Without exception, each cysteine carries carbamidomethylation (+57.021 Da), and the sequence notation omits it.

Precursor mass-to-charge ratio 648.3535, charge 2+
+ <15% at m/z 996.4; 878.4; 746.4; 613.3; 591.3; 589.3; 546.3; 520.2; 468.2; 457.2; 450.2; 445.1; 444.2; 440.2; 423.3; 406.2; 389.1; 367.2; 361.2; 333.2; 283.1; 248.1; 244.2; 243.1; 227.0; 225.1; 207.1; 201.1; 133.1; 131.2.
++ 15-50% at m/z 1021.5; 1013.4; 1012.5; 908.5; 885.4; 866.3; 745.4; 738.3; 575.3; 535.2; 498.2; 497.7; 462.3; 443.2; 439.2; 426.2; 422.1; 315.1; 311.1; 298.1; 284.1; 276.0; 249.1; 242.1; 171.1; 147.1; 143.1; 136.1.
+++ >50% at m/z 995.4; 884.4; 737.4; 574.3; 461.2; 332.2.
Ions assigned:
y1 +K	147.1
y3 +NA	332.2
y4 +E	461.2
y5 +L	574.3
y6 +Y	737.4
y7 +F	884.4
y8 +Q	1012.5
b2 +GL	171.1
b3 +I	284.1
y2-NH3	201.1
y3-NH3	315.1
a2	143.1
y7²⁺ or y4-H2O	443.2
Y immonium	136.1
y6 isotope	738.3
y7 isotope	885.4
y8 isotope	1013.4
Plausible peptides:
#1 GLIQFYLENAK, 99%
Modified residues: none; Molecular formula: C61H94N14O17; Calculated monoisotopic mass: 1294.6921 Da; Bond coverage: 8 of 10; Protein match: LL-diaminopimelate aminotransferase (dapL, Q10ZC3); Residues: 316-326; Protein's organism: Trichodesmium erythraeum; Observed mass: 1294.692 Da

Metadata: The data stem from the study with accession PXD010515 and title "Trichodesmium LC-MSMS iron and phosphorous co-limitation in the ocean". Sample organism: Trichodesmium erythraeum IMS101. Proteins were digested with trypsin. The data come from Orbitrap Fusion. Fragment masses are of low resolution, good to about 0.5 m/z.